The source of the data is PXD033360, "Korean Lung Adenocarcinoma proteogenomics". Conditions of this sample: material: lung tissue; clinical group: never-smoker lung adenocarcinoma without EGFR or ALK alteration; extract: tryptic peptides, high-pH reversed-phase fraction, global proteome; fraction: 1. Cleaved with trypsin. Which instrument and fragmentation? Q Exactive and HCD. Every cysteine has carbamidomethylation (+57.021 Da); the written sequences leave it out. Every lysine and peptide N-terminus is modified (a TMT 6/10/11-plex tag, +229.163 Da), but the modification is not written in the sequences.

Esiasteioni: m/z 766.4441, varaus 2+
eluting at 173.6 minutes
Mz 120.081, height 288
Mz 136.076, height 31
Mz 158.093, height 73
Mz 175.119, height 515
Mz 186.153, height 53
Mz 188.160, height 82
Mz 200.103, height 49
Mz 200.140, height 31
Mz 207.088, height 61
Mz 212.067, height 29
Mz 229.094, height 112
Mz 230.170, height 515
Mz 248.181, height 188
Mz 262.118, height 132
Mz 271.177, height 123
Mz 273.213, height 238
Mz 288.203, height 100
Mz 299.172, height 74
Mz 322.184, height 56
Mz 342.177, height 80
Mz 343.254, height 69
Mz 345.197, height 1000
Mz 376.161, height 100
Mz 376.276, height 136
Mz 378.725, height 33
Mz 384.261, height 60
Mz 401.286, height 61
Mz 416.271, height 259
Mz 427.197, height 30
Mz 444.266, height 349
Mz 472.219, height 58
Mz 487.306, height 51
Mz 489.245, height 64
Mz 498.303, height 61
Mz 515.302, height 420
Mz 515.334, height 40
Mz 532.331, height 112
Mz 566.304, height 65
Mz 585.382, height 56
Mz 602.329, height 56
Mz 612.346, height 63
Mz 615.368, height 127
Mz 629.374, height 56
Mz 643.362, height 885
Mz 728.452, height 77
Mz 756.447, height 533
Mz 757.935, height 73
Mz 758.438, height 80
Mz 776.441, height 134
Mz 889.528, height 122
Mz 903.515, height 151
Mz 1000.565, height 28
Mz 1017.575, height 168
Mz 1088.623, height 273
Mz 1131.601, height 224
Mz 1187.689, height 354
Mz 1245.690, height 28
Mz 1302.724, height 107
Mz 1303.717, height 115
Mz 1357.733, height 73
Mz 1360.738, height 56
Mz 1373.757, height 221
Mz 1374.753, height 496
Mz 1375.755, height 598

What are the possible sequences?
1. DVAQIFNNILR: 0.99

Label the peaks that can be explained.
175.119: y1 | 288.203: y2 | 401.286: y3 | 515.334: y4 | 629.374: y5 | 776.441: y6 | 889.528: y7 | 1088.623: y9 | 1187.689: y10 | 345.197: b1 | 444.266: b2 | 515.302: b3 | 643.362: b4 | 756.447: b5 | 903.515: b6 | 1131.601: b8 | 158.093: y1-NH3 | 271.177: y2-NH3 | 384.261: y3-NH3 | 498.303: y4-NH3 | 612.346: y5-NH3 | 1000.565: y8-NH3 | 416.271: a2 | 487.306: a3 | 615.368: a4 | 728.452: a5 | 757.935: precursor-NH3 2+ | 200.103: AQ internal | 229.094: NN internal | 262.118: FN internal | 299.172: VAQ internal | 342.177: NNI internal | 376.161: FNN internal | 489.245: IFNN internal | 120.081: Imm-F | 230.170: whole tag | 758.438: precursor-NH3 2+ 13C

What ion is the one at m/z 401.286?
m/z 401.286 is labelled y3, which refers to the last 3 residues (ILR), charge 1+.